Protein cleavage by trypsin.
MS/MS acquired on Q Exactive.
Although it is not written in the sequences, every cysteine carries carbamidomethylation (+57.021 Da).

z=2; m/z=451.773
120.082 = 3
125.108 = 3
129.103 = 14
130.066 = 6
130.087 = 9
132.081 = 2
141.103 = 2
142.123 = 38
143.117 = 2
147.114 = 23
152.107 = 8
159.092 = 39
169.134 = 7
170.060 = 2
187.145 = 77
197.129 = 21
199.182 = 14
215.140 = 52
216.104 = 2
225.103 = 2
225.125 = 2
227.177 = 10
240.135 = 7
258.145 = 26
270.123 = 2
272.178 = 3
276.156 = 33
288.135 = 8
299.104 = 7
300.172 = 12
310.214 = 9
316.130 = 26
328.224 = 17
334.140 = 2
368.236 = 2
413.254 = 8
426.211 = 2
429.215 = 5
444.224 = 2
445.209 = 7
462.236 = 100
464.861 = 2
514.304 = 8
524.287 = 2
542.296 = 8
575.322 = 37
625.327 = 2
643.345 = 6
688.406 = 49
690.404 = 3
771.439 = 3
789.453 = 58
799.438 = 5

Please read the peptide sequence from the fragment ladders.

In neutral form, the 2+ precursor at m/z 451.773 has a mass of 901.531 Da.

Start at 19.018 (water plus a proton) and follow the y series from the C-terminus:
y1 147.114: +128.096 = K
y2 276.156: +129.042 = E
y3 462.236: +186.080 = W
y4 575.322: +113.086 = L/I
y5 688.406: +113.084 = L/I
y6 789.453: +101.047 = T
From the last y ion up to MH+: 113.09 = L/I

Series: b; read from: N-terminus; start: a proton (1.007):
b2 215.140: +214.133 = a gap consistent with L/I + T
b3 328.224: +113.084 = L/I

The peptide matched here is ITLIWEK; its mass is calculated as 901.527 Da. The ladders do not distinguish L from I.

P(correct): 99%
What each peak is:
129.103  y1-H2O
130.087  y1-NH3
147.114  y1
159.092  imm(W)
187.145  a2
197.129  b2-H2O
199.182  LI-CO internal
215.140  b2
227.177  LI internal
258.145  y2-H2O
272.178  IW-CO internal
276.156  y2
288.135  WE-CO internal
300.172  IW internal
310.214  b3-H2O
316.130  WE internal
328.224  b3
413.254  LIW internal
429.215  IWE internal
444.224  y3-H2O
445.209  y3-NH3
462.236  y3
514.304  TLIW internal
542.296  LIWE internal
575.322  y4
688.406  y5
771.439  y6-H2O
789.453  y6